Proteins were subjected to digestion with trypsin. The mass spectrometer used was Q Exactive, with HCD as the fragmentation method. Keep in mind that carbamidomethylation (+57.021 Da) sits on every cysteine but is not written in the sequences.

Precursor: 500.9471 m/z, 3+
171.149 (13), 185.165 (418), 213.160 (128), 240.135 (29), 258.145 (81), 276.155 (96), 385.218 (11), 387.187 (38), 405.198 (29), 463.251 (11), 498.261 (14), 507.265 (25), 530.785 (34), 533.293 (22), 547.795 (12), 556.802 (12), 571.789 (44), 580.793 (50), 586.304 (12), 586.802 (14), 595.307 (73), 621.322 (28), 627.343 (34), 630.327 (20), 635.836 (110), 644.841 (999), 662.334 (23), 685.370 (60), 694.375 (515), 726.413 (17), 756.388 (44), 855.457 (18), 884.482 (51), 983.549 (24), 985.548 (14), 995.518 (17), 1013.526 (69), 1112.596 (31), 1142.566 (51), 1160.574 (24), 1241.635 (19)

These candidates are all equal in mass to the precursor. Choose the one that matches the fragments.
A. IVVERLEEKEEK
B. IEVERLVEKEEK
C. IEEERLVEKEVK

Candidate A. Matched b and y fragment ions: 9 for A, 6 for B and 1 for C.

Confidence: firm
Fragment ions: 185.165 a2, 213.160 b2, 258.145 y2-H2O, 276.155 y2, 385.218 internal VER, 387.187 y3-H2O, 405.198 y3, 463.251 y11+++, 530.785 y8++, 533.293 y4, 586.304 y9-H2O++, 586.802 y9-H2O++ isotope, 595.307 y9++, 635.836 y10-H2O++, 644.841 y10++, 662.334 y5, 685.370 y11-H2O++, 694.375 y11++